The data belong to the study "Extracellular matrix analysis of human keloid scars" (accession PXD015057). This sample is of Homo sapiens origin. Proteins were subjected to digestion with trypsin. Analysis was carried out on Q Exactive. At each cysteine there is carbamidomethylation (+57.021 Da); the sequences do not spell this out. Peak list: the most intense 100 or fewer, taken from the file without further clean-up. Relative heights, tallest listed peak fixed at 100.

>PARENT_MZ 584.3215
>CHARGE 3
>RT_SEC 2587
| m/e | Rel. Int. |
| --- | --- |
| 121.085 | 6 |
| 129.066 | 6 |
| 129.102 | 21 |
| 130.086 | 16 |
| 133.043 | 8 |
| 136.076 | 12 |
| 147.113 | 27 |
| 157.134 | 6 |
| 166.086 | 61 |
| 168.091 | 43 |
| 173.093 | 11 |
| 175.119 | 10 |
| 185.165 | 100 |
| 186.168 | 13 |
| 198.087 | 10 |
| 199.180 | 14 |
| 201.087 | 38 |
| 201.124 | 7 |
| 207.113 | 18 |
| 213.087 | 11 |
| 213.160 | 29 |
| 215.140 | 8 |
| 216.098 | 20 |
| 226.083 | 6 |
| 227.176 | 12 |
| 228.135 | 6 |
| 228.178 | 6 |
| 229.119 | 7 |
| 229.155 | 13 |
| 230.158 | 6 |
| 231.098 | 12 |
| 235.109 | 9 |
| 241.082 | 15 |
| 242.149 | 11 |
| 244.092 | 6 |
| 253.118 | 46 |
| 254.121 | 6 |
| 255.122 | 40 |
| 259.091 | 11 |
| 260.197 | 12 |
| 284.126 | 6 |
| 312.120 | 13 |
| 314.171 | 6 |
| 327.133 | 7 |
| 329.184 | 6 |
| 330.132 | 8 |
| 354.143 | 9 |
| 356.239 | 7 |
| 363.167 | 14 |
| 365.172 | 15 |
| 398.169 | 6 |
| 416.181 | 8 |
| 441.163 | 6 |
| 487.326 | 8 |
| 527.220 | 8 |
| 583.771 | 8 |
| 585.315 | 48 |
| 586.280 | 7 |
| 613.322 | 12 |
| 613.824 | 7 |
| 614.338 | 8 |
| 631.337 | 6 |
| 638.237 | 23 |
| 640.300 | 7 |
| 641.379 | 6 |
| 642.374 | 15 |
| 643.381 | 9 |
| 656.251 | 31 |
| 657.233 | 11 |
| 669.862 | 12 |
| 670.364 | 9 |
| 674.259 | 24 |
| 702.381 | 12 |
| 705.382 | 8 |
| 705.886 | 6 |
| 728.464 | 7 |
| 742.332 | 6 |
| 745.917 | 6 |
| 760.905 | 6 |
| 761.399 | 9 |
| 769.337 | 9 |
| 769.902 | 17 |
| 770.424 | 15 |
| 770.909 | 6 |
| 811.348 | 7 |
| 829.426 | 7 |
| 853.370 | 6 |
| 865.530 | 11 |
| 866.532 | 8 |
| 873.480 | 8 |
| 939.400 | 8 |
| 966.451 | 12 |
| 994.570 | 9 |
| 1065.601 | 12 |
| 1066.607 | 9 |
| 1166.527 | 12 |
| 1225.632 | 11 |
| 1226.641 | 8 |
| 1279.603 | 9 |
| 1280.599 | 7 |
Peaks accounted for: 129.102 [y1-H2O] | 130.086 [y1-NH3] | 133.043 [imm C(cam)] | 147.113 [y1] | 185.165 [a2] | 186.168 [a2+i] | 213.160 [b2] | 260.197 [y2] | 314.171 [int(EAL)] | 487.326 [y4] | 613.322 [y10(2+)] | 613.824 [y10(2+)+i] | 669.862 [y11(2+)] | 670.364 [y11(2+)+i] | 705.382 [y12(2+)] | 705.886 [y12(2+)+i] | 728.464 [y6] | 760.905 [y13-H2O(2+)] | 769.902 [y13(2+)] | 865.530 [y7] | 866.532 [y7+i] | 994.570 [y8] | 1065.601 [y9] | 1066.607 [y9+i] | 1225.632 [y10] | 1226.641 [y10+i]
Top candidate: LVEALCAEHQINLIK - 99%
PTMs: only the fixed ones
Mass error: -1.2 ppm
Share of listed intensity explained: 29%
Bond coverage: 11 of 14
Protein's organism: Homo sapiens